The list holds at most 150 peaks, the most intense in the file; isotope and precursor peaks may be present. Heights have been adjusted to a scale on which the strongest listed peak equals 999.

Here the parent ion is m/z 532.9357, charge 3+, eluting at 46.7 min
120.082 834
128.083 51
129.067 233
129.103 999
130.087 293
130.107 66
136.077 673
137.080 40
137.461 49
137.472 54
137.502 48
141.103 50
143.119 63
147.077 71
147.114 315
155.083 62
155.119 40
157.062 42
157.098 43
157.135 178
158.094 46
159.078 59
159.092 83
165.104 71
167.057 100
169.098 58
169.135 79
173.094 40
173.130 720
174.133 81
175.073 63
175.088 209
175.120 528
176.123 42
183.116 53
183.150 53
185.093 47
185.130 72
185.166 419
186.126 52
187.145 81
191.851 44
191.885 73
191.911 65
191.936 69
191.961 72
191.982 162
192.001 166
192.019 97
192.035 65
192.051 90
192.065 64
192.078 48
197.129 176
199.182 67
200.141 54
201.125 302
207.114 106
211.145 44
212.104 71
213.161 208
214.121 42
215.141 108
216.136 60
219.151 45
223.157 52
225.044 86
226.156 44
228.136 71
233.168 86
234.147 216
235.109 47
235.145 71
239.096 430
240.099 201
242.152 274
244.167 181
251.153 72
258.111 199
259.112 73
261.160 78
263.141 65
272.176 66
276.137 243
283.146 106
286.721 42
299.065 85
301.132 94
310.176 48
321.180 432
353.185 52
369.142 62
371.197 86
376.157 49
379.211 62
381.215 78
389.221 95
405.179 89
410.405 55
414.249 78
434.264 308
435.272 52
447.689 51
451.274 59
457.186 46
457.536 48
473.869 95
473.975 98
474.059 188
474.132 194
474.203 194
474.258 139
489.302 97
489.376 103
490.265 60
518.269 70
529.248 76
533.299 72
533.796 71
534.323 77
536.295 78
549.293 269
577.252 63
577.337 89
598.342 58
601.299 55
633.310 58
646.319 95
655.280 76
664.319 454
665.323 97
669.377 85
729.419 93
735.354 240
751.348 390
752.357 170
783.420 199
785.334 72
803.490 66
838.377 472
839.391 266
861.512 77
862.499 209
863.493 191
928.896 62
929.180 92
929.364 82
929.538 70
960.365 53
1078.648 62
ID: GALFQEISSN[Deamidated]DISSK (99%)
Mods: deamidation on N10
Elemental formula: C68H109N17O27
Precursor mass error: +10.9 ppm
Share of listed intensity explained: 32%
Bonds covered: 12 of 14
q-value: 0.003
Protein: DNA repair endonuclease XPF (ERCC4, Q92889)
Position in protein: 773-787
Precursor neutral mass: 1595.785 Da
Identified fragments: 147.114 is y1+, 234.147 is y2+, 321.180 is y3+, 434.264 is y4+, 549.293 is y5+, 664.319 is y6+, 751.348 is y7+, 838.377 is y8+, 129.067 is b2+, 242.152 is b3+, 389.221 is b4+, 646.319 is b6+, 129.103 is y1-H2O+, 130.087 is y1-NH3+, 216.136 is y2-H2O+, 353.185 is internal-QEI-H2O, 371.197 is internal-QEI, 405.179 is internal-FQE, 120.082 is Imm-F, 130.107 is y1-H2O+ iso1, 665.323 is y6+ iso1, 752.357 is y7+ iso1

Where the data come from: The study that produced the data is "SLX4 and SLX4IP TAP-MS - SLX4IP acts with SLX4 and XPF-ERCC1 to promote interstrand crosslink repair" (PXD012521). The specimen is from Homo sapiens. The digestion used trypsin. Which instrument and fragmentation? Q Exactive and HCD.